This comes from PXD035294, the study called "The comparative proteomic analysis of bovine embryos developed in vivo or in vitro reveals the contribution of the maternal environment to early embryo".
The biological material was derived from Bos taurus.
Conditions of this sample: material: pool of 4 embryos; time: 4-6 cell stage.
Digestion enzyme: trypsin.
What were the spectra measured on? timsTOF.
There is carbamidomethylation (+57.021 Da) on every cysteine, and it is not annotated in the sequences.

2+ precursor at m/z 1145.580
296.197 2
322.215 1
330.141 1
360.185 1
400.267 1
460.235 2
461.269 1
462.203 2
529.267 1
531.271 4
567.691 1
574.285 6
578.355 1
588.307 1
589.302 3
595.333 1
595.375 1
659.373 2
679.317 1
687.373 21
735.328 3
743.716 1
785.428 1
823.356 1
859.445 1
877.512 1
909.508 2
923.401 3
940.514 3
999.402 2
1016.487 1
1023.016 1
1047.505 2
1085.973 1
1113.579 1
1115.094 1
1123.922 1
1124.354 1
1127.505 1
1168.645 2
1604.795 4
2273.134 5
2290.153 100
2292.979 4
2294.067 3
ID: M[+15.9949]VLVDLPGVINTVTSGM[+15.9949]APDTK (prob. 0.90)
Mods: oxidation on M1 and oxidation on M17 | Theoretical neutral mass: 2289.1596 Da | Share of listed intensity explained: 72% | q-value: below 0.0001 | Protein match: Dynamin-like GTPase OPA1, mitochondrial (OPA1, A0A3Q1LJL3) | Residues: 465-486 | Species: Bos taurus | Neutral mass: 2289.145 Da | Order taken from the database: M1-L3, V4-D5, P7-V9, I10-V13, T14-S15, G16-M17, P19-K22
Peak assignments:
m/z 296.197: b3-CH4SO
m/z 360.185: b3
m/z 460.235: y4
m/z 531.271: y5
m/z 574.285: b5
m/z 659.373: a6
m/z 687.373: b6
m/z 735.328: y7
m/z 923.401: y9
m/z 940.514: b9
m/z 1113.579: precursor-CH4SO^2
m/z 2290.153: precursor